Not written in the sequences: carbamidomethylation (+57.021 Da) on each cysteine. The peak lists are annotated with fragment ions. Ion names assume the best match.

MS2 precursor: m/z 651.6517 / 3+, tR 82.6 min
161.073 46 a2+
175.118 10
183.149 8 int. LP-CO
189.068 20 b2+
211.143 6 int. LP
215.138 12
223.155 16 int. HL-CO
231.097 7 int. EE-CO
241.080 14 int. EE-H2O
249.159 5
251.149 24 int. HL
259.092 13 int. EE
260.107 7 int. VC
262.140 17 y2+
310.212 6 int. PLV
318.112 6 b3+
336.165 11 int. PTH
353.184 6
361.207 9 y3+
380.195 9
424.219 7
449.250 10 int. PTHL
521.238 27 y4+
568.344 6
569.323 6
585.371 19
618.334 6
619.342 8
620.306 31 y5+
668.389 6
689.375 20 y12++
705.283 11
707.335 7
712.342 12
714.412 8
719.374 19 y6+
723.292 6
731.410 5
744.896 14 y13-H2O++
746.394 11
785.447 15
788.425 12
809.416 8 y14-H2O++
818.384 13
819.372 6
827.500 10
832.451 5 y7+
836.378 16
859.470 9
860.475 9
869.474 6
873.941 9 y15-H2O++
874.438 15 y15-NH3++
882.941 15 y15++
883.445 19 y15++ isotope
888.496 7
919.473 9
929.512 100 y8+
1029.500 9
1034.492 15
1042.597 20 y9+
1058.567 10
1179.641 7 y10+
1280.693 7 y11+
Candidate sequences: {"GMEEEPTHLPLVVCVDK": 0.99}
PTMs: only the fixed ones
Chemical formula: C84H137N21O28S2
Calculated monoisotopic mass: 1951.9383 Da
Precursor error: -2.6 ppm
Share of listed intensity explained: 63%
Bonds covered: 13 of 16
Neutral mass: 1951.933 Da

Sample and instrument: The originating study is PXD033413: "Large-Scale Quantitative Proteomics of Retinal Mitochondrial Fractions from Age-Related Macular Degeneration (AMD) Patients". Source species: Homo sapiens. The sample: material: retinal pigment epithelium, organelle-enriched fraction; clinical group: no AMD (Minnesota Grading System stage 1). The protein sample was treated with trypsin for digestion. What were the spectra measured on? Orbitrap Fusion Lumos.